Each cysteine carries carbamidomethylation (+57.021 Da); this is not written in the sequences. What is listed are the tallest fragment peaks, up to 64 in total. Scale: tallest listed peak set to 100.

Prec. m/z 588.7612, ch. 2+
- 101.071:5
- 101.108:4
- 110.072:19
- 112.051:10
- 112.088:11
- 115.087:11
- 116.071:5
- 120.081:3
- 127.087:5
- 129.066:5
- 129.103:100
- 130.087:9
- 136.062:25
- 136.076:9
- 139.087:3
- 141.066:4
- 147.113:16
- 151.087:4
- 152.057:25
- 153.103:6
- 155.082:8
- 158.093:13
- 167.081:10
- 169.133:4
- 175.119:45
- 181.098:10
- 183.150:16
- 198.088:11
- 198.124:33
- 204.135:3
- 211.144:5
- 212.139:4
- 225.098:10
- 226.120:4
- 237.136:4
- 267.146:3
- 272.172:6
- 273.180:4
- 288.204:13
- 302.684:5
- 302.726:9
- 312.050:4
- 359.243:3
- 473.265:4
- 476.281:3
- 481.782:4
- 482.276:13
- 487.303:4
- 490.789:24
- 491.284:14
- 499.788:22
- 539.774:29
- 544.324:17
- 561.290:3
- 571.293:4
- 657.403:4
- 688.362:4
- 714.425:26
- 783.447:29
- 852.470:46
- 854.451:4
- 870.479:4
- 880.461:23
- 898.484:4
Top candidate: KS(ph)S(ph)GLGQALR
Match confidence: confident
Modified residues: phosphorylation on S2 and phosphorylation on S3 | Elemental formula: C42H79N15O20P2 | Precursor mass error: -1.9 ppm | Backbone bonds with an ion: 7 of 9 | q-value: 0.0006 | Protein match: Longevity-assurance protein 1 (NCU00008, Q7RY97) | Order taken from the database: K1-S3
Matched peaks:
101.071,Imm-Q
101.108,a1
112.088,Imm-R-NH3
158.093,y1-NH3
175.119,y1
198.124,b2-H3PO4
288.204,y2
359.243,y3
487.303,y4
539.774,prec-H3PO4++
544.324,y5
657.403,y6
714.425,y7
783.447,y8-H3PO4

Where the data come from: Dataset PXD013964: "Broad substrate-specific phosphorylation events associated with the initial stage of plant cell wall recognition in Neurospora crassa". Taxonomy: Neurospora crassa. Recorded for this sample: strain: FGSC 2489; genotype: wild type; medium: Vogel's salts, pre-grown on 2% sucrose; treatment: D-galacturonic acid + L-rhamnose; dose: 1 mM each; time: 2 minute; extract: IMAC phosphopeptide enrichment. Proteolysis: trypsin. Spectrometer: Q Exactive.